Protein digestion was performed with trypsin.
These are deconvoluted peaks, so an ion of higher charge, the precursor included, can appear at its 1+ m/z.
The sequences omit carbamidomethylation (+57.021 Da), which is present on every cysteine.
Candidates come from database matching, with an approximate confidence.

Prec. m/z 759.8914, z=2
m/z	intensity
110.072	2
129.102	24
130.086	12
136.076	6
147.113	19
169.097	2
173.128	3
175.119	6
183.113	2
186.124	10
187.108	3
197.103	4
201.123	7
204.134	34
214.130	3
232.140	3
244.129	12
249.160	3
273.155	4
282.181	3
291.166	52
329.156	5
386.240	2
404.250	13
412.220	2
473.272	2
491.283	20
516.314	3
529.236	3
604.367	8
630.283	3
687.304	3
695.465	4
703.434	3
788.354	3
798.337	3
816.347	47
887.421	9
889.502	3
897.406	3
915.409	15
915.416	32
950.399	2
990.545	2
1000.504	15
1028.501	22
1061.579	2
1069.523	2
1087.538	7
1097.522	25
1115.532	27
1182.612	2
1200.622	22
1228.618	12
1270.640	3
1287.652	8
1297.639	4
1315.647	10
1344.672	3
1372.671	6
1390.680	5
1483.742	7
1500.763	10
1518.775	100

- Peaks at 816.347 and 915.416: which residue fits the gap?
  Observed 99.069, residue mass 99.068, matched to valine (V).

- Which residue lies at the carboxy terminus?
  K, that is, lysine.

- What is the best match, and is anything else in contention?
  {"GRDEATGEVLSLSGK": "99%"}

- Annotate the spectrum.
  147.11  y1
204.13  y2
291.17  y3
404.25  y4
491.28  y5
604.37  y6
703.43  y7
889.50  y9
990.55  y10
1061.58  y11
214.13  b2
329.16  b3
529.24  b5
630.28  b6
687.30  b7
816.35  b8
915.42  b9
1028.50  b10
1115.53  b11
1228.62  b12
1315.65  b13
1372.67  b14
129.10  y1-H2O
130.09  y1-NH3
186.12  y2-H2O
187.11  y2-NH3
273.16  y3-H2O
386.24  y4-H2O
473.27  y5-H2O
1287.65  y13-H2O
197.10  b2-NH3
798.34  b8-H2O
897.41  b9-H2O
1097.52  b11-H2O
1297.64  b13-H2O
788.35  a8
887.42  a9
1000.50  a10
1087.54  a11
1200.62  a12
1344.67  a14
1518.78  precursor
173.13  int. LS-CO
183.11  int. LS-H2O
201.12  int. LS

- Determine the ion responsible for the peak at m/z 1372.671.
  The peak at m/z 1372.671 is b14: the first 14 residues (GRDEATGEVLSLSG), charge 1+.

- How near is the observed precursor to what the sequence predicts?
  The mass error is -0.2 ppm, as the calculated m/z is 759.8916.